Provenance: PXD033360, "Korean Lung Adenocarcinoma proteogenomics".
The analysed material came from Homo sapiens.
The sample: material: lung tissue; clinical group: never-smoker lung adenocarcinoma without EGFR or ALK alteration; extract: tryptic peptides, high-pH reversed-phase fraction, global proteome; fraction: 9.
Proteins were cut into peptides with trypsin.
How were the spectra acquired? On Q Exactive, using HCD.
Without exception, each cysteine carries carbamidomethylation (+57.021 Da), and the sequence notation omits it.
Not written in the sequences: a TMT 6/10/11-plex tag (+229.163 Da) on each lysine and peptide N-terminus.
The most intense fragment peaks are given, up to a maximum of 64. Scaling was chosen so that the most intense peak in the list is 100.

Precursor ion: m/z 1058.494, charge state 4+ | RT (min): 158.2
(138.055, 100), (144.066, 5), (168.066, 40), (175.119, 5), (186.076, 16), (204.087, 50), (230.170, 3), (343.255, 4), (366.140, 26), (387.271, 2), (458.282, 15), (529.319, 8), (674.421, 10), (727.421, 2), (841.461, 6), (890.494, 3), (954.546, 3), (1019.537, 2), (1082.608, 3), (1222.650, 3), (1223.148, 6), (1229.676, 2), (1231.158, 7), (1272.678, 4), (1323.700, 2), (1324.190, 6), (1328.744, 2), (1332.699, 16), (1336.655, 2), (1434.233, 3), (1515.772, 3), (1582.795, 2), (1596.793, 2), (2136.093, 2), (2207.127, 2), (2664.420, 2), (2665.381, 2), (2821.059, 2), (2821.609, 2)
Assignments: y1 +R = 175.119 | y3 +LV = 387.271 | y6 +STV = 674.421 | y8 +TD = 890.494 | y9 +E = 1019.537 | b1 +L = 343.255 | b2 +D = 458.282 | b3 +A = 529.319 | b5 +PT = 727.421 | b6 +N = 841.461 | b7 +L = 954.546 | b8 +Q = 1082.608 | b9 +F = 1229.676 | b10 +V = 1328.744 | oxonium HexNAc fragment = 138.055 | oxonium HexNAc fragment = 144.066 | oxonium HexNAc-2H2O = 168.066 | oxonium HexNAc-H2O = 186.076 | oxonium HexNAc = 204.087 | oxonium HexHexNAc = 366.140 | Y0^2 = 1231.158 | Y1^2 = 1332.699 | Y2^2 = 1434.233 | Y1 = 2664.420 | tag ion = 230.170
Likeliest peptide: LDAPTNLQFVNETDSTVLVR, glycosylated (about 1769 Da of glycan, composition uncertain), taking the precursor as the M+1 isotope peak [probable, 90%]
Measured neutral mass: 4229.947 Da